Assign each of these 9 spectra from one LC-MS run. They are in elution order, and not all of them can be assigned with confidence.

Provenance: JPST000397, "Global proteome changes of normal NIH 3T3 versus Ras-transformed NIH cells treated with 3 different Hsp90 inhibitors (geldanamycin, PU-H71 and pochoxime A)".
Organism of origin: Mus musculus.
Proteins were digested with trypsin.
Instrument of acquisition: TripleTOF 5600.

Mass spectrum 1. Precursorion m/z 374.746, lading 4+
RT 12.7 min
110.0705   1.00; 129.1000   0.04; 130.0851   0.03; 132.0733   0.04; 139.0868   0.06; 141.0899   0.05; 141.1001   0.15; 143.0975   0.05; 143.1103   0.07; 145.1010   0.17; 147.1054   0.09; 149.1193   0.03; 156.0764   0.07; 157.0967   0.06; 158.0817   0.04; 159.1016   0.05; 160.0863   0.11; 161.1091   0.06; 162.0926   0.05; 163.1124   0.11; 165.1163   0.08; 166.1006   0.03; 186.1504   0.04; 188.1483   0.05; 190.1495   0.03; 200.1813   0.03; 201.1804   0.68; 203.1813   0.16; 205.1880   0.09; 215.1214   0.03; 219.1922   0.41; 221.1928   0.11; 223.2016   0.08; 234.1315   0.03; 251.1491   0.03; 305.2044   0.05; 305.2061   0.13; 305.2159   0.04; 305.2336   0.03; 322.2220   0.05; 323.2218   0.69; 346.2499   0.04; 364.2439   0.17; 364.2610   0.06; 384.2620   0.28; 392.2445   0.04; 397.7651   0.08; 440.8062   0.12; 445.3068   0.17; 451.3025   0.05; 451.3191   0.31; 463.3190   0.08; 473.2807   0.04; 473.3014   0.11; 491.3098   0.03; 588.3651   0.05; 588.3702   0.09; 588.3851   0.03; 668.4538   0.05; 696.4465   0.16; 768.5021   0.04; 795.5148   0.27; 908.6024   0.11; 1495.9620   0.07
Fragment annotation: nothing assigned
Call: unassigned

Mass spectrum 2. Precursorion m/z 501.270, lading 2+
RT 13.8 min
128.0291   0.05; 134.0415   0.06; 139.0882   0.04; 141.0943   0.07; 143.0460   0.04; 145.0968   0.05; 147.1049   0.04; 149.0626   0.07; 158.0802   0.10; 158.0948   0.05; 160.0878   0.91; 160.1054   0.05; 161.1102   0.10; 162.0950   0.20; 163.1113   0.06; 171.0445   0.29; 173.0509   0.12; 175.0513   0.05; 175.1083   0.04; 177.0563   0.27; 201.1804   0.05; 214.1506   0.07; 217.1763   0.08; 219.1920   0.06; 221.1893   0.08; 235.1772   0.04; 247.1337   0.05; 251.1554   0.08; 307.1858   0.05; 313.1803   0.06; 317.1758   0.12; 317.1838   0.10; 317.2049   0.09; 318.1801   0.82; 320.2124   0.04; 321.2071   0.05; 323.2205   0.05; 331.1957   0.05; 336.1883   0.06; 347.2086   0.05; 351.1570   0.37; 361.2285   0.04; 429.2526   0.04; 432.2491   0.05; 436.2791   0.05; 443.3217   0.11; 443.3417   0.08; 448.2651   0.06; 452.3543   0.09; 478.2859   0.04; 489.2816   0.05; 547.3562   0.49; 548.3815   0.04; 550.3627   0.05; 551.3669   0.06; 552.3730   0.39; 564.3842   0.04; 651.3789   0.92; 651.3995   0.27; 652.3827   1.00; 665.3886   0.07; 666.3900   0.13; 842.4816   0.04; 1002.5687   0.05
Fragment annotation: nothing assigned
Call: unidentified

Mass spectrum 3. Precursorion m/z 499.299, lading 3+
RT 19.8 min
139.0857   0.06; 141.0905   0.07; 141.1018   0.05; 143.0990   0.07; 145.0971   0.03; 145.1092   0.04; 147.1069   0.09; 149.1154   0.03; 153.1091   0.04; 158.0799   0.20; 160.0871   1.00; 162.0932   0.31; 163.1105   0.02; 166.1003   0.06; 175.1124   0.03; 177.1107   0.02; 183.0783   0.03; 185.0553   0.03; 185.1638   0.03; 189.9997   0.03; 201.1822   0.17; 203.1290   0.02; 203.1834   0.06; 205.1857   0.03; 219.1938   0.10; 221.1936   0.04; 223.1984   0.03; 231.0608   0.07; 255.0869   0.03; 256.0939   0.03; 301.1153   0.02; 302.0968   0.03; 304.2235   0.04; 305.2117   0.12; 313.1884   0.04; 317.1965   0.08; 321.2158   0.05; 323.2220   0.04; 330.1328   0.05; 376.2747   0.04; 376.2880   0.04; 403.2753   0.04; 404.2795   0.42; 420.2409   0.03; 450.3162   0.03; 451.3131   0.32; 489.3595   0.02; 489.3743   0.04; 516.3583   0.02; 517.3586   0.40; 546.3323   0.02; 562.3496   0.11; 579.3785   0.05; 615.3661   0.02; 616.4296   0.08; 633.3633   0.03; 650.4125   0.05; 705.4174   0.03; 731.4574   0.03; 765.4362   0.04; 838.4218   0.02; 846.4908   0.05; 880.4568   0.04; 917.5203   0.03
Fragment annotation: y1 451.3131 | y2 579.3785 | y3 650.4125 | b1 404.2795 | b2 517.3586 | b5 846.4908 | b6 917.5203 | y2-NH3 562.3496 | y3-NH3++ 317.1965 | a1 376.2880 | a2 489.3743 | whole tag 305.2117
Call: [iTRAQ8plex]-VLEEAAQK[iTRAQ8plex] (medium, 65%)

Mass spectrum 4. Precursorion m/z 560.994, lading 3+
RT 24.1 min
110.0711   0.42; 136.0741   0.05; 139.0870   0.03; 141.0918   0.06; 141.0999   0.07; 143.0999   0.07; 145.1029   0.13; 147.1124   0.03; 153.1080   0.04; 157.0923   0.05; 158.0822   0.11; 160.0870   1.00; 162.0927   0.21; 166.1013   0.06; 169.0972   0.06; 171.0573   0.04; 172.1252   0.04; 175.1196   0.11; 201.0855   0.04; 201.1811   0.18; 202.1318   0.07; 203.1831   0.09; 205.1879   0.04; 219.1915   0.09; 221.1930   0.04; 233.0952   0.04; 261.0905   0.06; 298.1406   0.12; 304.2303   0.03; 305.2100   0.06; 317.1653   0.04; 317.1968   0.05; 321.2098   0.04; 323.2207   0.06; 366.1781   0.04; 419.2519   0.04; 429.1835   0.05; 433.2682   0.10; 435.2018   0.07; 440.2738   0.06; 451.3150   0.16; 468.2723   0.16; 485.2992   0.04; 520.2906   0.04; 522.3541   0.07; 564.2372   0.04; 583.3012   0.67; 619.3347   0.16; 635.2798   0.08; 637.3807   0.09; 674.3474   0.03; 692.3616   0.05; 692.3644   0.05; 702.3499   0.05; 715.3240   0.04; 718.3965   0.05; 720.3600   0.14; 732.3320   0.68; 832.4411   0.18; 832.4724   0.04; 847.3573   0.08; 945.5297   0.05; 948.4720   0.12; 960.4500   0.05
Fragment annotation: nothing assigned
Call: no peptide assigned

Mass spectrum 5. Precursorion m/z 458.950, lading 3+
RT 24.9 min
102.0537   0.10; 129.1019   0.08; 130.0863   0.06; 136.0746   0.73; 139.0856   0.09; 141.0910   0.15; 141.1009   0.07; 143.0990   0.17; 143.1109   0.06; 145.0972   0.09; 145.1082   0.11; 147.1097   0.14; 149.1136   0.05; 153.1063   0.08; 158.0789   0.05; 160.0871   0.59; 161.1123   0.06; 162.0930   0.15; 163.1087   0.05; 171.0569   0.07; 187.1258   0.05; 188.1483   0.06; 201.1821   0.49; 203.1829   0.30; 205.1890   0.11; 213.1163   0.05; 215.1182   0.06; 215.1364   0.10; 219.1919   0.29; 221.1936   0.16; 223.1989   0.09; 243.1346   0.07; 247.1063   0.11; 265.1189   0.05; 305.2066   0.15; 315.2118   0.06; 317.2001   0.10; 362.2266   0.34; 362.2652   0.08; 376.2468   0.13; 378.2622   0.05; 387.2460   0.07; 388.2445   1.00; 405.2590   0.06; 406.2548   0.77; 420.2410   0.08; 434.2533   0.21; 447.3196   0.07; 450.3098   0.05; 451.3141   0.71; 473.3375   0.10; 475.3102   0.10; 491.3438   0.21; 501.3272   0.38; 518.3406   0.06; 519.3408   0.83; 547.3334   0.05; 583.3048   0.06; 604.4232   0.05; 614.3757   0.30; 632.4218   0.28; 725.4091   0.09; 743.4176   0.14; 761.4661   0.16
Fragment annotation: nothing assigned
Call: none found

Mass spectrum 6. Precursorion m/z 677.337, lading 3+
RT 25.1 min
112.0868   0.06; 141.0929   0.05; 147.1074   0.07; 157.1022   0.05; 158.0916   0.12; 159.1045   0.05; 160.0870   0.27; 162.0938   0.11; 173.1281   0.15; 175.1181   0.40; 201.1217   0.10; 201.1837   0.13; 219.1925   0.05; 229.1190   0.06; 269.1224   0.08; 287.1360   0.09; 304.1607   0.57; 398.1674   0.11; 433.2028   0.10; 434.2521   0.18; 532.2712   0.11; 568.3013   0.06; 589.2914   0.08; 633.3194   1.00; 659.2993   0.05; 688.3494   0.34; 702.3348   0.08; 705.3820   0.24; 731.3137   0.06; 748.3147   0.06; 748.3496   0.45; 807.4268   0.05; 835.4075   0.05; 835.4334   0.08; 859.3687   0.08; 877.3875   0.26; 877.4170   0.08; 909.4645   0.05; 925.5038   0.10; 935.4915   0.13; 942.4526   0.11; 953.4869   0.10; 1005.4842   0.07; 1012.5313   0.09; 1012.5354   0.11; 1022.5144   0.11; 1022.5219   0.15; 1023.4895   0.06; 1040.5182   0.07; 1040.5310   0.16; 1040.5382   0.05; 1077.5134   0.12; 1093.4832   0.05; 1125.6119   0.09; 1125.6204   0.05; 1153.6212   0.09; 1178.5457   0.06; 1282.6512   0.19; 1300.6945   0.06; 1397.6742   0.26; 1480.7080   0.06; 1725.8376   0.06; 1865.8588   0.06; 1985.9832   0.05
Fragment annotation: nothing assigned
Call: no confident match

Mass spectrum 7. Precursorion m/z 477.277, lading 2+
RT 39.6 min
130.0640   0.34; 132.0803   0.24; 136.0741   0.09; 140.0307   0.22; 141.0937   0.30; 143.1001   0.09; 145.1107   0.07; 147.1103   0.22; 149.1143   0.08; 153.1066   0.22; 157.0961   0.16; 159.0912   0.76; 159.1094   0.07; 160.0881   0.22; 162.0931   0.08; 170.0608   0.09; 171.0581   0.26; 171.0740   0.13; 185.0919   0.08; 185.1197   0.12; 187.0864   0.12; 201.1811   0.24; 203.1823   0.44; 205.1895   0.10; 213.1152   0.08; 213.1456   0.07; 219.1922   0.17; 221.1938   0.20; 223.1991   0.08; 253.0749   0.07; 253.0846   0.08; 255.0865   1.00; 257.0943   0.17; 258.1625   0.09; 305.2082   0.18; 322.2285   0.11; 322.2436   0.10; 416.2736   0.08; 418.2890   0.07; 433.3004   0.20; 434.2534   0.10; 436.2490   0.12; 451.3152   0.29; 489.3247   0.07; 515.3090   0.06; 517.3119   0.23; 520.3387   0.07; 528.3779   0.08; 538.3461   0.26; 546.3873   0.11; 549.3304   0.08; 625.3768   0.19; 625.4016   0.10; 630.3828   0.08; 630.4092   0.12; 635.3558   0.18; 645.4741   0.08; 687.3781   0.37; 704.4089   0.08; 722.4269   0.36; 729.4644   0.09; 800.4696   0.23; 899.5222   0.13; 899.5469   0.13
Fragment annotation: nothing assigned
Call: unidentified

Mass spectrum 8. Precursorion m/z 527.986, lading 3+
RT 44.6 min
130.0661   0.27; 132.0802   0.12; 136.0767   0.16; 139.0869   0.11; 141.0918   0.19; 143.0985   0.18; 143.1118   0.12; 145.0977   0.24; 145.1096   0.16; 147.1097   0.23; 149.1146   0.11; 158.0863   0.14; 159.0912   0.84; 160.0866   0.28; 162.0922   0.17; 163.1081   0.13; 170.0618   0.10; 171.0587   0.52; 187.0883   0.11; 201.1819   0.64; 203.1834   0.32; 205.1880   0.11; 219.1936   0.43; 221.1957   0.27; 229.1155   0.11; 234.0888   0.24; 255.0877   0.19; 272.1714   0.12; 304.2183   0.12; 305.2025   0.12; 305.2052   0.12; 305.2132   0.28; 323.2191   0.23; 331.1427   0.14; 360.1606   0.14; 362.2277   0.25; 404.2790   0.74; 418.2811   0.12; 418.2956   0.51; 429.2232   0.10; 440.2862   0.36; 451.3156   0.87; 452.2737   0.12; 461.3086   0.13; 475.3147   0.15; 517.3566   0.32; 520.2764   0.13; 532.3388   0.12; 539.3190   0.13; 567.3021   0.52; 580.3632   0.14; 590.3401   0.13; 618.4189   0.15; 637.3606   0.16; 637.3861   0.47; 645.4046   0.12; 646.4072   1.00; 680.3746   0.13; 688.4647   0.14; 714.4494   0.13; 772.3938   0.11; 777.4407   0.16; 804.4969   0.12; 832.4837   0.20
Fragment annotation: y1 451.3156 | y2 580.3632 | y3 637.3861 | b1 404.2790 | b2 517.3566 | b3 646.4072 | b4 832.4837 | a3 618.4189 | imm(W) 159.0912 | whole tag 305.2132
Call: [iTRAQ8plex]-VLEWIGEK[iTRAQ8plex] (fairly high, 90%)
Organism: Mus musculus

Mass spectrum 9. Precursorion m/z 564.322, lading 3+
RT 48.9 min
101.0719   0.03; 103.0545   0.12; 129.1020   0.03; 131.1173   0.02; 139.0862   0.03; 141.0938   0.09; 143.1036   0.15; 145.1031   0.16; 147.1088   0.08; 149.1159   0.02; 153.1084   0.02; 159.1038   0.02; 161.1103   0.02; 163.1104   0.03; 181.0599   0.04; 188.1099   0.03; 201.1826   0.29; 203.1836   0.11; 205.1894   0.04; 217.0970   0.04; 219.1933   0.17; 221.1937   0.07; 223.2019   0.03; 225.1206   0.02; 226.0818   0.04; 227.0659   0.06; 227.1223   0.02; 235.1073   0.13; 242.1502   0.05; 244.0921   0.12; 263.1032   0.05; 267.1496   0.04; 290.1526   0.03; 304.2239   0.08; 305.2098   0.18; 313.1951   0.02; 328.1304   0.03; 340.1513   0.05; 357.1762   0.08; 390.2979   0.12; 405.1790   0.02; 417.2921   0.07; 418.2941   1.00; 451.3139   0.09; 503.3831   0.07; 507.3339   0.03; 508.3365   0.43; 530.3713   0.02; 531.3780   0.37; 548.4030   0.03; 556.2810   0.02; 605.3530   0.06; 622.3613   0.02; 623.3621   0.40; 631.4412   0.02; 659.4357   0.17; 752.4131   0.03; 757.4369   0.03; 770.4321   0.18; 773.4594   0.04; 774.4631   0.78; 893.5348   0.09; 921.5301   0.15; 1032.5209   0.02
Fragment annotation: nothing assigned
Call: unidentified